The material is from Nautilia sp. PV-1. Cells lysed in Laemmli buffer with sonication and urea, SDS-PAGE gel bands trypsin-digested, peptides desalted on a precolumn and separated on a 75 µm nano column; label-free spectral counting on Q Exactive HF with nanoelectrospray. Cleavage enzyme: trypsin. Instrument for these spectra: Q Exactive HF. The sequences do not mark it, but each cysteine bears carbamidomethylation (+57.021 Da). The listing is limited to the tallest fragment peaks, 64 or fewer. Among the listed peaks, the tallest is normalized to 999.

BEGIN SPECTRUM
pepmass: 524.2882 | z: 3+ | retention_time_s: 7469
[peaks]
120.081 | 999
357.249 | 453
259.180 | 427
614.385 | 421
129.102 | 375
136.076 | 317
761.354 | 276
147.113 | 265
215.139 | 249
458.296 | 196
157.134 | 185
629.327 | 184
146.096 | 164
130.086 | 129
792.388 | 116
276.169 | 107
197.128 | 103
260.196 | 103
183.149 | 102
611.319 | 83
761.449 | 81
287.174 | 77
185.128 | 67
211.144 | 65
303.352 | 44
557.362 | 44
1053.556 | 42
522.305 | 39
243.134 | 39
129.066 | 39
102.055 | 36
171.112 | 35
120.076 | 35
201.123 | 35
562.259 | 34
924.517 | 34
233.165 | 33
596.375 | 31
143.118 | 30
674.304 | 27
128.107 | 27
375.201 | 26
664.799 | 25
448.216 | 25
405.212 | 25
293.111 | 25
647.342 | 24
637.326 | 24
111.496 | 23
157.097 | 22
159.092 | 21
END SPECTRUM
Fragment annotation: a1 102.055; imm F 120.081; y1-H2O 129.102; y1-NH3 130.086; imm Y 136.076; y1 147.113; internal GV 157.097; internal PL-CO 183.149; internal VT 201.123; internal PL 211.144; a2 215.139; b2 243.134; y2 260.196; internal FK 276.169; internal EY 293.111; y3 357.249; internal FKE 405.212; y4 458.296; y5 557.362; y6-H2O 596.375; y6 614.385; b5-H2O 629.327; b5 647.342; y7 761.449; b6-H2O 792.388; y8 924.517; y9 1053.556
Sequences that fit: {"EIFKEYFGVTPLK": "99%"}
Chemical formula: C77H115N15O20
Intensity explained: 71%
From protein: Large ribosomal subunit protein uL23 (rplW, B9L6N1)
Location: 40-52
Measured neutral mass: 1569.843 Da
Order taken from the database: E1-I2, F3-K4